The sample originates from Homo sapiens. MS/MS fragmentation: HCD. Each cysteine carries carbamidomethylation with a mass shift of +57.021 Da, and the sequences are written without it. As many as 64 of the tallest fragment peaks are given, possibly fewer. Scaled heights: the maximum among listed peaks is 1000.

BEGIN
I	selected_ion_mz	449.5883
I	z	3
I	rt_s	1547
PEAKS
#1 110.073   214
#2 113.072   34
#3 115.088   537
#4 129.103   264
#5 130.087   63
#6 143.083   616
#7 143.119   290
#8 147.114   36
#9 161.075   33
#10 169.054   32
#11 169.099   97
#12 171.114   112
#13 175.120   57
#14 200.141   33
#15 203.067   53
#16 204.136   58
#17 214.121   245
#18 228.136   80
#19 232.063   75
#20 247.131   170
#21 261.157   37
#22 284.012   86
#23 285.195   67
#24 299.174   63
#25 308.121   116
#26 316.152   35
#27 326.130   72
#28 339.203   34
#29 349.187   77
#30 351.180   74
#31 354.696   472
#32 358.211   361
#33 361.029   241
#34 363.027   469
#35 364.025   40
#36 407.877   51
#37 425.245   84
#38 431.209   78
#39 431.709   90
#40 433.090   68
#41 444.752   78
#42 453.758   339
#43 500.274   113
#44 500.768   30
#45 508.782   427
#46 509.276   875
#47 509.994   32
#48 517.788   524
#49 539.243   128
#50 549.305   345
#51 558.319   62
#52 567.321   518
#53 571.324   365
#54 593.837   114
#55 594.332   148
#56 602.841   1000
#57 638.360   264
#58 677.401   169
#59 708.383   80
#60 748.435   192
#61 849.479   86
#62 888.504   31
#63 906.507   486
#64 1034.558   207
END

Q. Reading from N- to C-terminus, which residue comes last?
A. Arginine, i.e. R.

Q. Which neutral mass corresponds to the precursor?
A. The neutral mass is 1345.743 Da, from (m/z − 1.00728) × 3.

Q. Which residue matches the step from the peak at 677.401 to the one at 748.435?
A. The distance between the peaks is 71.034, which fits the residue mass of alanine (A), 71.037.

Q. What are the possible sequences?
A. AAAVQGTAKVTSSR
Conf.: confident

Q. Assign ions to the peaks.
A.
  175.120 y1 +R
  349.187 y3 +SS
  549.305 y5 +VT
  677.401 y6 +K
  339.203 y6++
  748.435 y7 +A
  849.479 y8 +T
  425.245 y8++
  906.507 y9 +G
  453.758 y9++
  1034.558 y10 +Q
  517.788 y10++
  567.321 y11++ +V
  602.841 y12++ +A
  638.360 y13++ +A
  143.083 b2 +AA
  214.121 b3 +A
  888.504 y9-H2O
  444.752 y9-H2O++
  508.782 y10-H2O++
  509.276 y10-NH3++
  558.319 y11-H2O++
  593.837 y12-H2O++
  594.332 y12-NH3++
  115.088 a2
  143.119 int AV-CO
  171.114 int AV
  200.141 int AK
  228.136 int VQ
  299.174 int AVQ
Another precursor seems to contribute: GMHGGVPGGK (2+, m/z 448.73): y1 147.114, y2 204.136, y3 261.157, b3 326.130, y4 358.211, b6 539.243, y7 571.324, y8 708.383